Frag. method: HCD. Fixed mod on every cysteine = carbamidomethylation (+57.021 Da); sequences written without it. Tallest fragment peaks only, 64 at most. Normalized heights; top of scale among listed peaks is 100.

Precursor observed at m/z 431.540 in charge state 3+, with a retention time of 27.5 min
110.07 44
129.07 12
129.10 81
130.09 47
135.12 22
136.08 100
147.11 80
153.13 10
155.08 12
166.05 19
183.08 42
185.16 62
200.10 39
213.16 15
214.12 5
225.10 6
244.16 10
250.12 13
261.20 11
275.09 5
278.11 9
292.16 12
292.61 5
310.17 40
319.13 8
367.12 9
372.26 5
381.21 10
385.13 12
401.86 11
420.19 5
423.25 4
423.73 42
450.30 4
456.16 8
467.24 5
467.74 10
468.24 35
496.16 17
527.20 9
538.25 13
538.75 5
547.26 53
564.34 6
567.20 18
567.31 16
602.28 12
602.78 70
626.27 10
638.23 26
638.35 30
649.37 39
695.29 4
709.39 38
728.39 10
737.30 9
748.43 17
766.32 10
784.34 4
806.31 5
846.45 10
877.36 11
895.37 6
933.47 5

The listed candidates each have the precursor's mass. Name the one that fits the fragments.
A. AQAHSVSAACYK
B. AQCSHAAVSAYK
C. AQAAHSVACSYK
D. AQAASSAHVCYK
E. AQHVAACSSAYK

B, AQCSHAAVSAYK.

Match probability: 99%
Fragment annotation: 110.07 -> Imm-H | 129.10 -> y1-H2O | 130.09 -> y1-NH3 | 136.08 -> Imm-Y | 147.11 -> y1 | 183.08 -> b2-NH3 | 200.10 -> b2 | 225.10 -> internal-SH | 292.16 -> y2-H2O | 292.61 -> b5 2+ | 310.17 -> y2 | 319.13 -> b6-H2O 2+ | 367.12 -> internal-CSH-H2O | 381.21 -> y3 | 385.13 -> internal-CSH | 423.73 -> y8 2+ | 456.16 -> internal-CSHA | 467.24 -> y9 2+ | 468.24 -> y4 | 538.25 -> y10-H2O 2+ | 538.75 -> y10-NH3 2+ | 547.26 -> y10 2+ | 567.20 -> b5-NH3 | 567.31 -> y5 | 602.28 -> y11-H2O 2+ | 602.78 -> y11-NH3 2+ | 638.23 -> b6-NH3 | 638.35 -> y6 | 709.39 -> y7 | 846.45 -> y8 | 895.37 -> b9-NH3 | 933.47 -> y9